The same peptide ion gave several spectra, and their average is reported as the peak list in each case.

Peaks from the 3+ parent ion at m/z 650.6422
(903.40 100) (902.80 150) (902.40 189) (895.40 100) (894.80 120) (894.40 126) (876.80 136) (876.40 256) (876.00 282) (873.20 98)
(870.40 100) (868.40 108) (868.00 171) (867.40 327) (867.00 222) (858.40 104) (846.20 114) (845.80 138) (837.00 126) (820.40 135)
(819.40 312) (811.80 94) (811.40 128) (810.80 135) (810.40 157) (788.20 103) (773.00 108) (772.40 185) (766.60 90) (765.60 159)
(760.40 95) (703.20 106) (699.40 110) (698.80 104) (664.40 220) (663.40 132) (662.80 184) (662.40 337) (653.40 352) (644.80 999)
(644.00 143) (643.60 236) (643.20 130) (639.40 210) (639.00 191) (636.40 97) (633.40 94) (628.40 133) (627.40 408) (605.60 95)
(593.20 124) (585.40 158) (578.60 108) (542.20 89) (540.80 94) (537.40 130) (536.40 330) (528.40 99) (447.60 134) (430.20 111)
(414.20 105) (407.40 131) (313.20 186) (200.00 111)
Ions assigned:
ion	m/z
y3	407.40
y4	536.40
y5	664.40
y7	894.40
y9^2	540.80
y10^2	605.60
y11^2	662.40
y14^2	819.40
y15^2	876.00
b3	313.20
b4	414.20
b5	528.40
b6	627.40
b8	870.40
b12^2	644.00
b14^2	772.40
b15^2	846.20
b16^2	902.40
y11-H2O^2	653.40
parent-H2O^3	644.80
y4 13C	537.40
b6 13C	628.40
Proposed sequence: AQITNVNEGEETQEM[Oxidation]LK
Match confidence: confident, 99%
Chemical formula: C79H132N22O33S
Matched intensity: 47%
Bonds covered: 13 of 16
Residues whose order the peaks leave open: A1-Q2, G9-E10, E11-T12

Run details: The sample is from Danio rerio. Acquired with CID fragmentation. Fragments were measured at unit resolution, so match them within 0.5 m/z.